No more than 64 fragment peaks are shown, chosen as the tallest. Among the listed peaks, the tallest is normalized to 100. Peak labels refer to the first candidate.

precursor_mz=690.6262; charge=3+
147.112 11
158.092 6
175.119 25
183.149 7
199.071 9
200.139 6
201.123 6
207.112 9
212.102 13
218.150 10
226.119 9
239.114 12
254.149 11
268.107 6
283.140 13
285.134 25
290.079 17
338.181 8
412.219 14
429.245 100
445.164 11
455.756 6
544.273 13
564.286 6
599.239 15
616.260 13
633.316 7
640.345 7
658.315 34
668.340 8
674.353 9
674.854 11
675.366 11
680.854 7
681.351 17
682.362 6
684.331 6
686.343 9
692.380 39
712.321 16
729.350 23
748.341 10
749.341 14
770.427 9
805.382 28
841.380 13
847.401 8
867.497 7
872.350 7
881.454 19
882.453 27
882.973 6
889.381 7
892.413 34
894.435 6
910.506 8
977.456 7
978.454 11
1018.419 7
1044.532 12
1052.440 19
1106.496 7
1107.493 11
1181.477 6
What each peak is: 147.112 = y1, 200.139 = y2-H2O, 201.123 = y2-NH3, 212.102 = int(PN), 218.150 = y2, 283.140 = int(PNA), 285.134 = b2, 290.079 = int(C(cam)E), 412.219 = y4-NH3, 429.245 = y4, 445.164 = b3, 544.273 = y5, 599.239 = b4-NH3, 616.260 = b4, 658.315 = y6, 712.321 = b5-NH3, 729.350 = b5, 805.382 = y7, 872.350 = b6-NH3, 889.381 = b6, 892.413 = y8, 1018.419 = b7, 1052.440 = y9, 1181.477 = y10
Sequence: FHC(cam)K(carb)LC(cam)EC(cam)SFNDPNAK - probable / (carb)-FHC(cam)KLC(cam)EC(cam)SFNDPNAK - unlikely
Positional isomers that this scan does not fully resolve.
Modified residues: carbamidomethylation on C3, carbamylation on K4, carbamidomethylation on C6 and carbamidomethylation on C8
Error: +0.7 ppm
Matched intensity: 51%
Backbone bonds with an ion: 13 of 15
From protein: Zinc finger RNA-binding protein (ZFR, Q96KR1)
Organism: Homo sapiens
Observed mass: 2068.857 Da
Order not shown by the fragments: F1-H2, P13-N14

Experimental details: This one is from Homo sapiens. The sample: strain: LoVo. Digestion: trypsin. Acquired with HCD fragmentation.